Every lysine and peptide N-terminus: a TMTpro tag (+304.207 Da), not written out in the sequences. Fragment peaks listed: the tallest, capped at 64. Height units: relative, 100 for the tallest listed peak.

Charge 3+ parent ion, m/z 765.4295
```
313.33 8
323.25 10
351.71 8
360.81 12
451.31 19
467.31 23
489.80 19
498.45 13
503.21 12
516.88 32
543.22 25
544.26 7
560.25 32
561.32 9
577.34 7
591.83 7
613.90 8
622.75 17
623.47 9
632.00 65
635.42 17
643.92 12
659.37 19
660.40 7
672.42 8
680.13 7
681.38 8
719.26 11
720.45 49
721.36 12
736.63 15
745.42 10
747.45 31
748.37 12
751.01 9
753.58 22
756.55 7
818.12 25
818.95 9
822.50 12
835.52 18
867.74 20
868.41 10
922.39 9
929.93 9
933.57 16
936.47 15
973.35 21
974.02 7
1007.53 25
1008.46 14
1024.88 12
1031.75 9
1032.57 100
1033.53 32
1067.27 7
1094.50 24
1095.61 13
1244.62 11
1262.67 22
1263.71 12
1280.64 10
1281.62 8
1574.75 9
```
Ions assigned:
* 451.31 = y1
* 623.47 = y3
* 720.45 = y4
* 360.81 = y4++
* 835.52 = y5
* 936.47 = y6
* 1007.53 = y7
* 1262.67 = y10
* 632.00 = y10++
* 681.38 = y11++
* 747.45 = b4
* 933.57 = b5
* 1032.57 = b6
* 516.88 = b6++
* 680.13 = b10++
* 1574.75 = b12
* 922.39 = b15++
* 351.71 = y4-H2O++
* 672.42 = y11-H2O++
* 635.42 = b9-H2O++
* 721.36 = y4 13C
* 748.37 = b4 13C
* 1008.46 = y7 13C
* 1033.53 = b6 13C
* 1263.71 = y10 13C
Possible peptides: {"SNQIWVPTGATDPATK": "firm, 99%"}
Molecular formula: C90[13C]14H166N22[15N]4O31; Calculated mass: 2293.2563 Da; Precursor mass error: +4.5 ppm; Intensity explained: 52%; Bond coverage: 9 of 15; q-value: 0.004; Observed mass: 2293.267 Da

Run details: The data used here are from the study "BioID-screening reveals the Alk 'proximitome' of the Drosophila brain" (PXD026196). Sample from Drosophila melanogaster. The protein sample was treated with trypsin for digestion. Data were collected with CID fragmentation on Orbitrap Fusion Lumos. MS2 resolution: low (0.5 m/z tolerance).